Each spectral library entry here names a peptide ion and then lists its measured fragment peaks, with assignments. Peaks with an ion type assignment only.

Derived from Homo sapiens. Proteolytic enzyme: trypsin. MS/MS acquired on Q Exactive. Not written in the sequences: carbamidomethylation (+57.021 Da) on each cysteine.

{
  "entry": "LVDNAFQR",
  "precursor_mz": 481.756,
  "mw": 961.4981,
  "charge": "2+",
  "mz_array": [101.071, 112.087, 120.081, 158.092, 175.119, 185.164, 213.158, 230.077, 276.134, 286.150, 301.113, 303.176, 433.217, 448.183, 450.246, 521.283, 618.297, 635.324, 733.325, 750.351, 849.418],
  "intensity_array": [61, 78, 187, 95, 470, 1000, 117, 161, 52, 193, 187, 118, 83, 45, 133, 126, 54, 500, 102, 880, 167],
  "ann": ["imm. Q", "imm. R-17", "imm. F", "y1-17", "y1", "a2", "b2", "int DN", "int FQ", "y2-17", "int DNA", "y2", "y3-17", "int DNAF", "y3", "y4", "y5-17", "y5", "y6-17", "y6", "y7"]
}
Probability: 99%

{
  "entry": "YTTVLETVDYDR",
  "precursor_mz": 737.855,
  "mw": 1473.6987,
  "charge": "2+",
  "mz_array": [136.075, 158.092, 173.128, 175.119, 201.123, 237.123, 247.107, 265.118, 273.119, 279.099, 348.152, 453.208, 568.231, 667.306, 768.349, 879.382, 897.396, 1010.473, 1109.539, 1210.571, 1311.641],
  "intensity_array": [1000, 208, 304, 842, 258, 275, 555, 261, 123, 101, 438, 536, 107, 119, 381, 130, 515, 684, 243, 274, 84],
  "ann": ["imm. Y", "y1-17", "int TV-28", "y1", "int TV", "a2", "b2-18", "b2", "y2-17", "int DY", "b3-18", "y3", "y4", "y5", "y6", "y7-18", "y7", "y8", "y9", "y10", "y11"]
}
Probability: 99%